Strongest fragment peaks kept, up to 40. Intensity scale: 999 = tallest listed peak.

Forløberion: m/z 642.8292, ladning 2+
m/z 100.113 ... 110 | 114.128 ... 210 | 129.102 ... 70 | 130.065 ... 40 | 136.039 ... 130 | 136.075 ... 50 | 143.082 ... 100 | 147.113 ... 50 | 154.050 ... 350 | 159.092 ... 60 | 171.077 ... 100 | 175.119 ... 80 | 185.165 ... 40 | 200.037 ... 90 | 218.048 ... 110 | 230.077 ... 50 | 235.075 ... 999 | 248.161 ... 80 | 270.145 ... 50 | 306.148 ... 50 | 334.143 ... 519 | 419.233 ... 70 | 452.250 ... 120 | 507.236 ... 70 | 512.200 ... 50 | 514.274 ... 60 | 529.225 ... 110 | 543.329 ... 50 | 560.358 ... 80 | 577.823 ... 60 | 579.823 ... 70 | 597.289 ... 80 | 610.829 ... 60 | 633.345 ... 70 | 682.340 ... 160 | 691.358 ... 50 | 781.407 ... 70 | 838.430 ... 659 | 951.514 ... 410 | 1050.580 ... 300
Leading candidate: SM[Oxidation]VIGVTEGFTK (99%)
Calculated mass: 1283.6431 Da; Mass error: +0.6 ppm; Bonds covered: 8 of 11; Observed mass: 1283.644 Da
Ions assigned:
235.075	b2
838.430	y8
334.143	b3
951.514	y9
1050.580	y10
682.340	y6
452.250	y4
171.077	b2-64
248.161	y2
129.102	y1-18
781.407	y7
610.829	prec-64^2
147.113	y1
270.145	b3-64
306.148	a3

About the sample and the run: Protease used: trypsin. Source instrument: Q Exactive.